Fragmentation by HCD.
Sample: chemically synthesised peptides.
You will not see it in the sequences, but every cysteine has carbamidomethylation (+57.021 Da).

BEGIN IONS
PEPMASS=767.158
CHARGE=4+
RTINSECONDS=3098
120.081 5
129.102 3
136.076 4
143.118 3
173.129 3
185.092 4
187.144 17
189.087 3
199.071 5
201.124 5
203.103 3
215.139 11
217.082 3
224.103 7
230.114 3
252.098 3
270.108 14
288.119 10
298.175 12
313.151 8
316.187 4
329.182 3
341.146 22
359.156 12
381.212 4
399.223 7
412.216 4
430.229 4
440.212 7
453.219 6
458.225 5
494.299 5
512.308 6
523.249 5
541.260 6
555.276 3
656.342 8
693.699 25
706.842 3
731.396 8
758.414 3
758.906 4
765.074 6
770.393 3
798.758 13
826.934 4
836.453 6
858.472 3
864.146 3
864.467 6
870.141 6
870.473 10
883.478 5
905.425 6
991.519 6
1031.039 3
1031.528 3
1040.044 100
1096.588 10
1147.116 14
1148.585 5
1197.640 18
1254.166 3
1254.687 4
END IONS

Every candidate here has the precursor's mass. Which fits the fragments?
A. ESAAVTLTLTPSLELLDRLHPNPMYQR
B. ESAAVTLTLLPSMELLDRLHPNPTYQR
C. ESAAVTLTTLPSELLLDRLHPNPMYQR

C, namely ESAAVTLTTLPSELLLDRLHPNPMYQR.

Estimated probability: 99%
Identified fragments: 136.076 (imm. Y), 173.129 (int VT-CO), 185.092 (int PS), 187.144 (int TL-CO), 189.087 (a2), 199.071 (b2-H2O), 201.124 (int VT), 203.103 (int TT), 215.139 (int TL), 217.082 (b2), 230.114 (int SAA), 270.108 (b3-H2O), 288.119 (b3), 298.175 (int LPS), 316.187 (int TLT), 329.182 (int SAAV), 341.146 (b4-H2O), 359.156 (b4), 399.223 (int TLPS), 430.229 (a5), 440.212 (b5-H2O), 453.219 (y7++), 458.225 (b5), 541.260 (b6-H2O), 656.342 (y10++), 693.699 (y17+++), 731.396 (y18+++), 765.074 (y19+++), 770.393 (y12++), 798.758 (y20+++), 826.934 (y13++), 836.453 (y21+++), 870.141 (y22+++), 870.473 (y22+++ iso1), 883.478 (y14++), 905.425 (y7), 991.519 (y16++), 1031.039 (y17-H2O++), 1031.528 (y17-NH3++), 1040.044 (y17++), 1096.588 (y18++), 1147.116 (y19++), 1197.640 (y20++), 1254.166 (y21++)